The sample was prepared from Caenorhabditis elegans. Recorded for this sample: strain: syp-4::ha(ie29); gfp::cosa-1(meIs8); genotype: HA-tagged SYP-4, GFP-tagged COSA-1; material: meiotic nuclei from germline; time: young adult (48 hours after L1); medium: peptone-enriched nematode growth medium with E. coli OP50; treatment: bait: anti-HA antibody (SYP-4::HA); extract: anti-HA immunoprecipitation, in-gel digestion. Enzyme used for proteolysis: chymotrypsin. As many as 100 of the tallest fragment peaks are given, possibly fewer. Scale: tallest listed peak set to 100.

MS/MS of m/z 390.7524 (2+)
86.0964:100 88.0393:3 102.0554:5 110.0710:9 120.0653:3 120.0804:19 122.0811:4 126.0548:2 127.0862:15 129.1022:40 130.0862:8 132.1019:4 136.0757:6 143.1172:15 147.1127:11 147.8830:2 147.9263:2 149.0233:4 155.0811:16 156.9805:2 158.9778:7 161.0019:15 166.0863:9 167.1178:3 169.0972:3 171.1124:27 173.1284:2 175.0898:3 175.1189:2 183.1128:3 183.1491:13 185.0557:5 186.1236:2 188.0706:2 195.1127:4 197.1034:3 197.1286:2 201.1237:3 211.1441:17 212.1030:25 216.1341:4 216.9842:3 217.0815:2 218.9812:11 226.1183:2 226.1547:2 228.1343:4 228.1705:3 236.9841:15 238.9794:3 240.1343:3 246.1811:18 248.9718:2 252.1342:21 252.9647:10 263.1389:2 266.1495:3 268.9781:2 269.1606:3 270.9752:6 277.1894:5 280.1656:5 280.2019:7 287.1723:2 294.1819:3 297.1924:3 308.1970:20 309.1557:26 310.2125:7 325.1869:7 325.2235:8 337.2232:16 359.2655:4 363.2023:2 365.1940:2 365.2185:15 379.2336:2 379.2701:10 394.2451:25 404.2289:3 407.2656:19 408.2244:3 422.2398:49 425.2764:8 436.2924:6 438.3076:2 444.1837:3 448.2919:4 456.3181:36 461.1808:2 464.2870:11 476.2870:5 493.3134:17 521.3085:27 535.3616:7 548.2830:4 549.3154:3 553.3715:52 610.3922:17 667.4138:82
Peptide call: LGGPPLVK
Match probability: 0.99
Modifications: none
Molecular formula: C37H65N9O9
Bonds covered: 7 of 7
Organism: Caenorhabditis elegans
Precursor neutral mass: 779.490 Da
Peptide ends: one end was not made by the enzyme
Marked peaks: L/I immonium at 86.10; y7+ at 667.41; y5+ at 553.37; b5+ at 422.24; y1-H2O+ at 129.10; y4+ at 456.32; b2+ at 171.11; GGPP internal at 309.16; GGP internal at 212.10; a5+ at 394.25; GPP internal at 252.13; PPL internal at 308.20; PPLV internal at 407.27; y2+ at 246.18; PL internal at 211.14; y6+ at 610.39; GP internal at 155.08; GPPL internal at 365.22; a2+ at 143.12; GP-CO internal at 127.09; PL-CO internal at 183.15; y1+ at 147.11; y1-NH3+ at 130.09; PLV internal at 310.21; b4+ at 325.19; y5++ at 277.19; PP internal at 195.11; y3+ at 359.27; b3+ at 228.13; y2-H2O+ at 228.17; a4+ at 297.19; PP-CO internal at 167.12; b5-H2O+ at 404.23; y4-H2O+ at 438.31